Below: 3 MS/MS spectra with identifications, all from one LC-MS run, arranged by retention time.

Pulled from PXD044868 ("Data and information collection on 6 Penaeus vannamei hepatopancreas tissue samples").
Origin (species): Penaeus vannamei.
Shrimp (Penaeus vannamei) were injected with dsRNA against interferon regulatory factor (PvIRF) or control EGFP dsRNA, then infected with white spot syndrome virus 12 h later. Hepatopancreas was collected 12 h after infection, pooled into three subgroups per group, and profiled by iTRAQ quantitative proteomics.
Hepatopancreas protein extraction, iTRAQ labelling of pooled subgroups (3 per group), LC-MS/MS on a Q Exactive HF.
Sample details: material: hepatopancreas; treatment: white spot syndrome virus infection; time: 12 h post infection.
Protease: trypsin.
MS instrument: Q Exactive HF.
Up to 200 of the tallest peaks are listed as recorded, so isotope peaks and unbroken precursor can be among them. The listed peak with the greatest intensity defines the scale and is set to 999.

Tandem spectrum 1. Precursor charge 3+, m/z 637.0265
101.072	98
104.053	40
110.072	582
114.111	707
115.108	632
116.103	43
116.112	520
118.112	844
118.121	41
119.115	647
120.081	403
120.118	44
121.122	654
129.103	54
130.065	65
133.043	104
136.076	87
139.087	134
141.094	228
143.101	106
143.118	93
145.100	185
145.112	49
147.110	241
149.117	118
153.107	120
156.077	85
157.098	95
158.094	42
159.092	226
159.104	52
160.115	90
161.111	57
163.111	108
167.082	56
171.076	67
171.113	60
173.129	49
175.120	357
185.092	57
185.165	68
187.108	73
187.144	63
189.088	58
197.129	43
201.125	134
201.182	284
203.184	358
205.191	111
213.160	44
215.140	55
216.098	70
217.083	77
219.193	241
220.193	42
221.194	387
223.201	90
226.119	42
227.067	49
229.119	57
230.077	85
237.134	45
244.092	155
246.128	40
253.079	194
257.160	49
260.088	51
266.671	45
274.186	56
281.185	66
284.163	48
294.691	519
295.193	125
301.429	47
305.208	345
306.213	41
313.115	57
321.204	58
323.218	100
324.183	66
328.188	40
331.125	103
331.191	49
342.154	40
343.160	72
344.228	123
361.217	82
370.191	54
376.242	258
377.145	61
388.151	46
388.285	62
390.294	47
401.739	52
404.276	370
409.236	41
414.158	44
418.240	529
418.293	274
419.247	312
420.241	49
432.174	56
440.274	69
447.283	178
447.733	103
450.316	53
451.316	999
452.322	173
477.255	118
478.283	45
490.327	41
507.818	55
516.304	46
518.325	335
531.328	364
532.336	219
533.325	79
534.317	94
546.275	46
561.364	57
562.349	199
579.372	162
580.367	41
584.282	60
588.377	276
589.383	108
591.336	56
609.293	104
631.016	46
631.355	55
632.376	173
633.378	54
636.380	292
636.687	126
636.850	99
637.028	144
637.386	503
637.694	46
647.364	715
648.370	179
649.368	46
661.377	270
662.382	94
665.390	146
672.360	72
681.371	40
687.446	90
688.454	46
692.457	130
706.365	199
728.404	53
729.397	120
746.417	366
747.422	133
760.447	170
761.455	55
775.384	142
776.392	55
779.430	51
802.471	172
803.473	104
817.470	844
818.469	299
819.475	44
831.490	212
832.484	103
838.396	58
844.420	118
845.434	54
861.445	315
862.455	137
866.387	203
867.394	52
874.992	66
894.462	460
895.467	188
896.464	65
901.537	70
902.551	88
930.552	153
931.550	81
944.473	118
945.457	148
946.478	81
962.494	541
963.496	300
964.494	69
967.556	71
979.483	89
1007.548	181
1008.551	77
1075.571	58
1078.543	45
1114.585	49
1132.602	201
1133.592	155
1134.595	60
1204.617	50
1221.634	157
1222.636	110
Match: (itraq8)-NVFNDLVDVHK(itraq8) selected as M+1 [high]
Modifications: an iTRAQ 8-plex tag on the N-terminus and an iTRAQ 8-plex tag on K11
Chemical formula: C72[13C]14H138N22[15N]2O24
Protein match: All-trans-retinol 13,14-reductase (C7M84_025350, A0A3R7MH19)
Species: Penaeus vannamei
Measured neutral mass: 1908.058 Da (M+1 peak)
Labelled peaks:
451.316 → y1 +K(itraq8)
588.377 → y2 +H
294.691 → y2²⁺
687.446 → y3 +V
344.228 → y3²⁺
802.471 → y4 +D
401.739 → y4²⁺
901.537 → y5 +V
507.818 → y6²⁺ +L
518.325 → b2 +(itraq8)-NV
665.390 → b3 +F
779.430 → b4 +N
894.462 → b5 +D
1007.548 → b6 +L
1221.634 → b8 +VD
729.397 → b10²⁺ +VH
1204.617 → b8-NH3
490.327 → a2
631.016 → p-NH3³⁺
328.188 → int. DLV
343.160 → int. NDL
377.145 → int. FND
110.072 → Imm-H
114.111 → tag reporter
115.108 → tag reporter
116.103 → tag reporter
116.112 → tag reporter
118.112 → tag reporter
118.121 → tag reporter
119.115 → tag reporter
120.118 → tag reporter
121.122 → tag reporter
295.193 → y2²⁺+i
452.322 → y1+i
589.383 → y2+i
631.355 → p-NH3³⁺+i
688.454 → y3+i
803.473 → y4+i
895.467 → b5+i
896.464 → b5+2i
1008.551 → b6+i
1222.636 → b8+i

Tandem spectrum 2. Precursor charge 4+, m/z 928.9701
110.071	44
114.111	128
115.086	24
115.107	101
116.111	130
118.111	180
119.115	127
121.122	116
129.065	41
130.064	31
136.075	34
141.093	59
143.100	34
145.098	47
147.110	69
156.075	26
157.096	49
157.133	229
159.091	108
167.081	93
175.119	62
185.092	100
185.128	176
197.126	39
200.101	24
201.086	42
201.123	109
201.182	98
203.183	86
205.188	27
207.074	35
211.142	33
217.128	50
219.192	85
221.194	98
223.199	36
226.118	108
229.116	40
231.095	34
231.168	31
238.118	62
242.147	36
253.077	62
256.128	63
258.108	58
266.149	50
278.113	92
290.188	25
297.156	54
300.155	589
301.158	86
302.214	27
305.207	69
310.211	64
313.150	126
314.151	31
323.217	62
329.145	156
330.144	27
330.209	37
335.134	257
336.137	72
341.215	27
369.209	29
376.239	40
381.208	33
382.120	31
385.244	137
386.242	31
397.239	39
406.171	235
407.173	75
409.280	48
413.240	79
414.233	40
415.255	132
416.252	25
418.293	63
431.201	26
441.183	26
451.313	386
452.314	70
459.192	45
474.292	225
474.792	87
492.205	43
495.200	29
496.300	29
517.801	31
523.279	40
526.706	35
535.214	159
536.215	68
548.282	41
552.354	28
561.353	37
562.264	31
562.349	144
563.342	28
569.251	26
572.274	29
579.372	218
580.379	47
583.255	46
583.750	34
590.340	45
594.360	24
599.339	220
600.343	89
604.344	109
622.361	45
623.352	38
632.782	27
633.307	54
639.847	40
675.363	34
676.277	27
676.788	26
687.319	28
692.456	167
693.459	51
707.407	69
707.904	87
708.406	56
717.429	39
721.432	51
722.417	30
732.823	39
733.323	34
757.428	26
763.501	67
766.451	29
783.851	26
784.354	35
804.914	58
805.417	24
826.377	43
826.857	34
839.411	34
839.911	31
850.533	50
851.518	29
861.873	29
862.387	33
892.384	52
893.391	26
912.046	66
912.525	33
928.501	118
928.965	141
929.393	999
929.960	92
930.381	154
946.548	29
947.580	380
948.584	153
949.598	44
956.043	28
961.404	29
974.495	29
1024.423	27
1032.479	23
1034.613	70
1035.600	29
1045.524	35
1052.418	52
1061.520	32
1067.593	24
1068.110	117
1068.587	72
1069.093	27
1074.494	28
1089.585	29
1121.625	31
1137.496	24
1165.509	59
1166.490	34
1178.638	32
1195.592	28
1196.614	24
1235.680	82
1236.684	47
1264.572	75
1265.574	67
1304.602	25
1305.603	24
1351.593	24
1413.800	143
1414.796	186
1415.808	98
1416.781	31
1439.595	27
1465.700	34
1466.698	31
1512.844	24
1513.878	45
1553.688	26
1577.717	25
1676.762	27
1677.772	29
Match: AIDIPAQGHAASGDC(cam)IVSGWGALTEGGSSPSALQK(itraq8) [fairly high]
Modifications: carbamidomethylation on C15 and an iTRAQ 8-plex tag on K35
Chemical formula: C152[13C]7H254N45[15N]O54S
Measured neutral mass: 3711.851 Da
Labelled peaks:
451.313 → y1 +K(itraq8)
579.372 → y2 +Q
290.188 → y2²⁺
692.456 → y3 +L
763.501 → y4 +A
850.533 → y5 +S
947.580 → y6 +P
474.292 → y6²⁺
1034.613 → y7 +S
517.801 → y7²⁺
1121.625 → y8 +S
1235.680 → y10 +GG
1068.587 → y19²⁺
185.128 → b2 +AI
300.155 → b3 +D
413.240 → b4 +I
974.495 → b10
1045.524 → b11 +A
523.279 → b11²⁺
1304.602 → b14 +SGD
732.823 → b15²⁺ +C(cam)
1577.717 → b16 +I
1032.479 → b21²⁺
562.349 → y2-NH3
1196.614 → y21-NH3²⁺
1465.700 → y27-NH3²⁺
157.133 → a2
385.244 → a4
928.965 → p⁴⁺
238.118 → int. PSA-H2O
242.147 → int. GAL
256.128 → int. PSA
297.156 → int. PAQ
329.145 → int. GSSP
110.071 → Imm-H
159.091 → Imm-W
114.111 → tag reporter
115.107 → tag reporter
116.111 → tag reporter
118.111 → tag reporter
119.115 → tag reporter
121.122 → tag reporter
301.158 → b3+i
452.314 → y1+i
474.792 → y6²⁺+i
580.379 → y2+i
693.459 → y3+i
733.323 → b15²⁺+i
948.584 → y6+i
1069.093 → y19²⁺+i
1236.684 → y10+i
1305.603 → b14+i

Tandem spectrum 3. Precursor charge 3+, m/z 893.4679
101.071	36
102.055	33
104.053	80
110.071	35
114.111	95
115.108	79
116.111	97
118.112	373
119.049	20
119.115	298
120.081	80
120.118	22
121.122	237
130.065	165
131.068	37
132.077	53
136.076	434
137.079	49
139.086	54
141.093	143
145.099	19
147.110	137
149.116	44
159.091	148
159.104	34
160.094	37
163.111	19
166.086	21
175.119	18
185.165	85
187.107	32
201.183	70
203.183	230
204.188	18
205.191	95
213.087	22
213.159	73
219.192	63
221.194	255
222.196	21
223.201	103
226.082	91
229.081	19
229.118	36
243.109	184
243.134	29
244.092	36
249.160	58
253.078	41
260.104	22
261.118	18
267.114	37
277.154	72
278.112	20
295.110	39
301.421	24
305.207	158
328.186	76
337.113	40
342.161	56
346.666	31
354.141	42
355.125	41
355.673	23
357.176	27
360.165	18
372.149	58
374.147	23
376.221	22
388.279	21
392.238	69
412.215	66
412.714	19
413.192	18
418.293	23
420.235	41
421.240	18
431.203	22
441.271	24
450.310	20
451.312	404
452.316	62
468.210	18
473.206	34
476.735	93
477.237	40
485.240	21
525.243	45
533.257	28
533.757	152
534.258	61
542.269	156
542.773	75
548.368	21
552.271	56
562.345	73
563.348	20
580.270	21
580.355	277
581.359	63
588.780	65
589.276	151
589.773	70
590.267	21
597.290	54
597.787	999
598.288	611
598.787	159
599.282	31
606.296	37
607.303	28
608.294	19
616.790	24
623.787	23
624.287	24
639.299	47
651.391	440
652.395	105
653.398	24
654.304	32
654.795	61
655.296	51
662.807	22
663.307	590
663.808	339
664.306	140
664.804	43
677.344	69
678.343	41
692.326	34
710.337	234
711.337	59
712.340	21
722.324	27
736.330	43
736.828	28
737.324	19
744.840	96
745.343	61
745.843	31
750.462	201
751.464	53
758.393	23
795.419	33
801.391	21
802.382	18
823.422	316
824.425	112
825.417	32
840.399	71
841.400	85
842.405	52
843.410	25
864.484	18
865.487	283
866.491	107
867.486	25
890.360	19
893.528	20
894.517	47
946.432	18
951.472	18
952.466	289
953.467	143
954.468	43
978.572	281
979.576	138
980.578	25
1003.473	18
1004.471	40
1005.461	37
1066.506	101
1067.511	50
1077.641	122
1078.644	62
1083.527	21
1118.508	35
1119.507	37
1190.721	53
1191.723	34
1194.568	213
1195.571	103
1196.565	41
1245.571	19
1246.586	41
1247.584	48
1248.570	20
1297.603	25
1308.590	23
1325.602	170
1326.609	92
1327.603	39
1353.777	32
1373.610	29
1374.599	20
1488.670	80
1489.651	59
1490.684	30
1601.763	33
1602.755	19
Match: (itraq8)-SC(cam)SALENQMYLVIDVAEK(itraq8) [high]
Modifications: an iTRAQ 8-plex tag on the N-terminus, carbamidomethylation on C2 and an iTRAQ 8-plex tag on K18
Chemical formula: C102[13C]14H192N28[15N]2O37S2
Protein match: Putative vanin-like protein 1 (C7M84_010295, A0A3R7Q8P6)
Species: Penaeus vannamei
Measured neutral mass: 2677.382 Da
Labelled peaks:
451.312 → y1 +K(itraq8)
580.355 → y2 +E
651.391 → y3 +A
750.462 → y4 +V
865.487 → y5 +D
978.572 → y6 +I
1077.641 → y7 +V
1190.721 → y8 +L
1353.777 → y9 +Y
392.238 → b1 +(itraq8)-S
552.271 → b2 +C(cam)
639.299 → b3 +S
710.337 → b4 +A
823.422 → b5 +L
952.466 → b6 +E
1066.506 → b7 +N
1194.568 → b8 +Q
1325.602 → b9 +M
1488.670 → b10 +Y
1601.763 → b11 +L
562.345 → y2-H2O
692.326 → b4-H2O
1308.590 → b9-NH3
1297.603 → a9
328.186 → int. VID
357.176 → int. LEN
372.149 → int. ENQ
374.147 → int. NQM
376.221 → int. YLV
101.071 → Imm-Q
102.055 → Imm-E
104.053 → Imm-M
136.076 → Imm-Y
114.111 → tag reporter
115.108 → tag reporter
116.111 → tag reporter
118.112 → tag reporter
119.115 → tag reporter
120.118 → tag reporter
121.122 → tag reporter
137.079 → Imm-Y+i
452.316 → y1+i
563.348 → y2-H2O+i
581.359 → y2+i
652.395 → y3+i
653.398 → y3+2i
711.337 → b4+i
712.340 → b4+2i
751.464 → y4+i
824.425 → b5+i
866.491 → y5+i
953.467 → b6+i
954.468 → b6+2i
979.576 → y6+i
980.578 → y6+2i
1067.511 → b7+i
1078.644 → y7+i
1191.723 → y8+i
1195.571 → b8+i
1196.565 → b8+2i
1326.609 → b9+i
1327.603 → b9+2i
1602.755 → b11+i